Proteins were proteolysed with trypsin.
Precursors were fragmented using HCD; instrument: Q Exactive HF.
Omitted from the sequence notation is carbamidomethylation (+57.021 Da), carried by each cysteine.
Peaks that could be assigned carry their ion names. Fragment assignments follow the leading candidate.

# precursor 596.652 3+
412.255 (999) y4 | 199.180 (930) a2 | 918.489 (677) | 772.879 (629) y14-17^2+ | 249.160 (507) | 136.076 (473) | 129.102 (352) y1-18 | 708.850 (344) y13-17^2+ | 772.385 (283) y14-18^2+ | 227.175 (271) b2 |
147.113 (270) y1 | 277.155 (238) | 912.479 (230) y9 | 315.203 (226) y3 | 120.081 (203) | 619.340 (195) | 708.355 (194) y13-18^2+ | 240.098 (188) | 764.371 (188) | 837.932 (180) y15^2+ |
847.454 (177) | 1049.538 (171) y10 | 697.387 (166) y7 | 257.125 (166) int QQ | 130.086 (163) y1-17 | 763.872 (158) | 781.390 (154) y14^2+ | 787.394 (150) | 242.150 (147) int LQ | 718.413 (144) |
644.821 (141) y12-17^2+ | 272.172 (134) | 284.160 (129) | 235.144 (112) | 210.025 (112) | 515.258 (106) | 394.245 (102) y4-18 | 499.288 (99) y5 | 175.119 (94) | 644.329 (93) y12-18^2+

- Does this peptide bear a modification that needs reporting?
  Nope.

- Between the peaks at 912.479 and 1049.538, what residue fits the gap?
  The step is 137.059; histidine (H) has residue mass 137.059 and matches it.

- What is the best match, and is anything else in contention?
  ILQQQQHSQTPSPPAK
Confidence: 99%
Could also be: none

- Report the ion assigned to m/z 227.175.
  The peak at m/z 227.175 is assigned to b2, which represents the first 2 residues (IL), charge 1+.

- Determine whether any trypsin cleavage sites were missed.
  Zero missed sites.